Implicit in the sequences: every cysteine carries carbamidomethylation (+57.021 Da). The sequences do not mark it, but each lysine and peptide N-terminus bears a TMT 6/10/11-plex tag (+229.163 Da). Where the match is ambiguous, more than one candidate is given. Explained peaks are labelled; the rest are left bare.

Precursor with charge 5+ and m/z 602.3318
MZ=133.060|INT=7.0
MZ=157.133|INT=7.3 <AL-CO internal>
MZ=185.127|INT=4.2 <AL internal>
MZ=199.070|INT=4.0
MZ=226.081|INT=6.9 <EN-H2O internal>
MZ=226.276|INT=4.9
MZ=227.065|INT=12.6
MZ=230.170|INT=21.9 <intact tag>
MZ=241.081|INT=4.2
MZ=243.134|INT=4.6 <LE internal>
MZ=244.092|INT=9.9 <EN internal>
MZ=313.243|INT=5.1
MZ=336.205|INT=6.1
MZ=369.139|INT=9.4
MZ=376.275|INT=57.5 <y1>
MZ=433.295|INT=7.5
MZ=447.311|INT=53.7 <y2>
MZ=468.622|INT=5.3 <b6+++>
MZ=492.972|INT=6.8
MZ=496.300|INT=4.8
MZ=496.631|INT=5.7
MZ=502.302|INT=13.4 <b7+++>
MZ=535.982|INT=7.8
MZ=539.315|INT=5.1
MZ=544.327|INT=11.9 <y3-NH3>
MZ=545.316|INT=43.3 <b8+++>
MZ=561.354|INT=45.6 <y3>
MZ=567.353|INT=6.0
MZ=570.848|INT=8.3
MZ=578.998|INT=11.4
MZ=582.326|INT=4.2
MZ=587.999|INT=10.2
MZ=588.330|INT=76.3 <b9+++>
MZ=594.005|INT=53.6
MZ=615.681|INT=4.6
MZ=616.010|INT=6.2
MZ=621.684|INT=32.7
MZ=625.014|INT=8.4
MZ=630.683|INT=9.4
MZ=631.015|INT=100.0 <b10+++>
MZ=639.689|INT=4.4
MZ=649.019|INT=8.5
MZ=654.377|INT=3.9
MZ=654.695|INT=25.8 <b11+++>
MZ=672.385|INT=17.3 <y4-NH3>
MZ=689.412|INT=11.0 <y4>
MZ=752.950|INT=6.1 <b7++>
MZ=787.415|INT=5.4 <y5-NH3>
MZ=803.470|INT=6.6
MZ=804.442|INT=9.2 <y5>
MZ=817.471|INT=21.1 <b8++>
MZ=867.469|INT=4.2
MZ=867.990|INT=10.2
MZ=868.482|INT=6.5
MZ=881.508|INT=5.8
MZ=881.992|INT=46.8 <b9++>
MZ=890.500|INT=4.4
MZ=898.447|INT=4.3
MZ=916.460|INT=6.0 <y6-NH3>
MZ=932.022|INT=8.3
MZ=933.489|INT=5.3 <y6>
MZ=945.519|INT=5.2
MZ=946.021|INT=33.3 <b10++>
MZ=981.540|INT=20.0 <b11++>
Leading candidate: KKEENSTEEQALEDQNAK
Confidence: 0.99
Modifications: only the fixed ones
Elemental formula: C116[13C]16H219N29[15N]4O45
Monoisotopic mass: 3006.6281 Da
Precursor mass error: -1.8 ppm
Explained intensity: 68%
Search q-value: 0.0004
Order taken from the database: K1-S6

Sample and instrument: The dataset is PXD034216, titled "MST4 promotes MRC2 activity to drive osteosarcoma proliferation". Source species: Homo sapiens. Conditions of this sample: strain: SaOS-2; material: osteosarcoma cells; tmt mix: MST4 overexpression and empty vector control, three replicates each. Digestion: trypsin. The measurements used Orbitrap Fusion as the mass spectrometer and HCD for fragmentation.